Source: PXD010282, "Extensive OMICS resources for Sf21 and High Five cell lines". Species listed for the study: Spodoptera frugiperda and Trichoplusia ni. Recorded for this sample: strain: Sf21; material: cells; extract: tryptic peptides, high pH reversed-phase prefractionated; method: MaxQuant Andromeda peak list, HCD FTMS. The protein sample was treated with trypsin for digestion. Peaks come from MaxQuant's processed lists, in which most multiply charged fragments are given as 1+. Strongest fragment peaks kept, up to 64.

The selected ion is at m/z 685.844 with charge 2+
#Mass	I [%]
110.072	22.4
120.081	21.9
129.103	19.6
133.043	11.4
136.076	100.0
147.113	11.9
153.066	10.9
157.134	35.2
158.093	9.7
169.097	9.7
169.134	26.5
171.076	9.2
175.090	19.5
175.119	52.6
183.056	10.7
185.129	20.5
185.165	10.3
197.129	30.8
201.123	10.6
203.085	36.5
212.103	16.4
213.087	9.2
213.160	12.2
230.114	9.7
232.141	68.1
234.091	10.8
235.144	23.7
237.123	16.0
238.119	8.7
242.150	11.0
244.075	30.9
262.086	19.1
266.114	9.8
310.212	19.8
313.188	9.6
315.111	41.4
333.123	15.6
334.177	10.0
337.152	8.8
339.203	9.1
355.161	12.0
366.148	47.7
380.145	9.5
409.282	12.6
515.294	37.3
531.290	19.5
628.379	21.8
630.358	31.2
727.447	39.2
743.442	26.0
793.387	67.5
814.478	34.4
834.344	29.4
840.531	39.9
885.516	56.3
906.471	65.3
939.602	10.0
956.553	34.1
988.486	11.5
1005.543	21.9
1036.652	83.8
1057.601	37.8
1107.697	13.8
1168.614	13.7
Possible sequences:
1. MAYVLGSTMIER (90%)
Theoretical neutral mass: 1369.6734 Da | Matched intensity: 27% | Bond coverage: 5 of 11 | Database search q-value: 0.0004 | Precursor neutral mass: 1369.673 Da | Order taken from the database: M1-A2, G6-E11
Fragment annotation: imm Y = 136.076; y7 = 793.387; y8 = 906.471; y1 = 175.119; b3 = 366.148; b2 = 203.085; y9 = 1005.543; a2 = 175.090; int AYV = 334.177; y1-NH3 = 158.093